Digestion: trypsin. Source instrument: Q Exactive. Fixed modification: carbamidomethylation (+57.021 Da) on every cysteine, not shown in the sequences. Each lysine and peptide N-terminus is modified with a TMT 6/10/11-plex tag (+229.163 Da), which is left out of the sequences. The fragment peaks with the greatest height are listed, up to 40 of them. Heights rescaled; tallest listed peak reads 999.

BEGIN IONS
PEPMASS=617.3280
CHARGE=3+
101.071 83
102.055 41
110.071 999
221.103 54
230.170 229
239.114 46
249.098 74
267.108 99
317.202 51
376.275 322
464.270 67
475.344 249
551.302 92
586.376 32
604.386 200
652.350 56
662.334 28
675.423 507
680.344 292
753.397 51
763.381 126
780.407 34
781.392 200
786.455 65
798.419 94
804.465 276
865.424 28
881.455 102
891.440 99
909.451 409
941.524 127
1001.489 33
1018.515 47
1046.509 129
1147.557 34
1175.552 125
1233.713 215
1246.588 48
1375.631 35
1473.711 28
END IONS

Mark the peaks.
y1 +K 376.275; y2 +V 475.344; y3 +E 604.386; y4 +A 675.423; y5 +E 804.465; y6 +H 941.524; b1 +S 317.202; b2 +F 464.270; b3 +S 551.302; b4 +E 680.344; b5 +T 781.392; b6 +Q 909.451; b7 +H 1046.509; b8 +E 1175.552; b9 +A 1246.588; b10 +E 1375.631; y3-18 586.376; y5-18 786.455; b4-18 662.334; b5-18 763.381; b6-18 891.440; a4 652.350; a5 753.397; a6 881.455; a7 1018.515; a8 1147.557; internal HE-28 239.114; internal HE-18 249.098; internal HE 267.108; Imm-Q 101.071; Imm-E 102.055; Imm-H 110.071; cleaved tag 230.170

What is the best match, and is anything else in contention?
- SFSETQHEAEVK - 0.99

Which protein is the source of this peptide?
Transcriptional regulator (NCTC7972_00547, A0A8G2M7W0), residues 29 to 40; the same sequence is also encoded elsewhere (other genes: 6).